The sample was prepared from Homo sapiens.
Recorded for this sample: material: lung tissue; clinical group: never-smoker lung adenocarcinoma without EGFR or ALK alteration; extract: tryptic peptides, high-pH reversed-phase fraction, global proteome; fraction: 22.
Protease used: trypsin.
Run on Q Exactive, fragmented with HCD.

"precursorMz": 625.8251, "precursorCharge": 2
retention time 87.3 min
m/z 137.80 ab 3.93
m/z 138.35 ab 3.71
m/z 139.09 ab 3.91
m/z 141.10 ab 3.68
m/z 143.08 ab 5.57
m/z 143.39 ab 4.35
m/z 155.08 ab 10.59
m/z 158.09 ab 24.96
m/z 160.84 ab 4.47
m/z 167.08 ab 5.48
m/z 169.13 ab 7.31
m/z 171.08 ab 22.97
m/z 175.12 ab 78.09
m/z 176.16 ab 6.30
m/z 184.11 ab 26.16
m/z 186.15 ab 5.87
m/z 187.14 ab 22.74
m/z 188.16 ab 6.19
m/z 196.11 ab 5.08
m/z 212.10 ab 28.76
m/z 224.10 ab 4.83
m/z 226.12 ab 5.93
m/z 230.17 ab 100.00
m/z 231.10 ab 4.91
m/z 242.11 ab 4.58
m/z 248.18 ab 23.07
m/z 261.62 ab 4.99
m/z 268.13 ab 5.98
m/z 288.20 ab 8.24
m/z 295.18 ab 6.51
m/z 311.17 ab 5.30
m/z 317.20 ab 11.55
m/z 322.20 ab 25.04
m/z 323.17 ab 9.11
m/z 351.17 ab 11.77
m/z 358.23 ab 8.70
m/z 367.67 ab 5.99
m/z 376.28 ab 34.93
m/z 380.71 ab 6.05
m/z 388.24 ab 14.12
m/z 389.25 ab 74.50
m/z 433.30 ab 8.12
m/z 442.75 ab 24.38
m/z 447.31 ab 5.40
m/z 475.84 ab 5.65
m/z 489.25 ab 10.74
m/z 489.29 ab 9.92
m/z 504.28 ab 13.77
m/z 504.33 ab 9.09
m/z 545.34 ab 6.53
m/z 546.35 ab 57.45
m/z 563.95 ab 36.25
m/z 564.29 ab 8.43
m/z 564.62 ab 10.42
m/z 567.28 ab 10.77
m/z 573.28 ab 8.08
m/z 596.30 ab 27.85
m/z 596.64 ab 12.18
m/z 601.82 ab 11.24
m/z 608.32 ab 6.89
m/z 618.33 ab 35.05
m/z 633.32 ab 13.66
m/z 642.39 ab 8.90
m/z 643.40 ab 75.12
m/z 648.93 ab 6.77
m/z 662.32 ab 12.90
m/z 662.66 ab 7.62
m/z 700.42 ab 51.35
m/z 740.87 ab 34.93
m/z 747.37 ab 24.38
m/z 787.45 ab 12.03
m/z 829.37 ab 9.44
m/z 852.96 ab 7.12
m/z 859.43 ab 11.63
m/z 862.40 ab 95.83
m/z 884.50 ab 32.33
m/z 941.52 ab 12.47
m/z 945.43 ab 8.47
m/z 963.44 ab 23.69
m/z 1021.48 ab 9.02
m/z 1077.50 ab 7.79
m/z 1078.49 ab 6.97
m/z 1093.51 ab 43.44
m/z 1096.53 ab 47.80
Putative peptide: [TMT6plex]-SATEEDTIR
ID confidence: 0.99
Modified residues: a TMT 6/10/11-plex tag on the N-terminus; Calculated mass: 1249.6353 Da; Bond coverage: 8 of 8; Order not shown by the fragments: none
Identified fragments: 158.09 = y1-NH3; 175.12 = y1; 230.17 = intact tag; 288.20 = y2; 317.20 = b1; 388.24 = b2; 389.25 = y3; 489.29 = b3; 504.28 = y4; 618.33 = b4; 633.32 = y5; 747.37 = b5; 862.40 = b6; 945.43 = b7-H2O; 963.44 = b7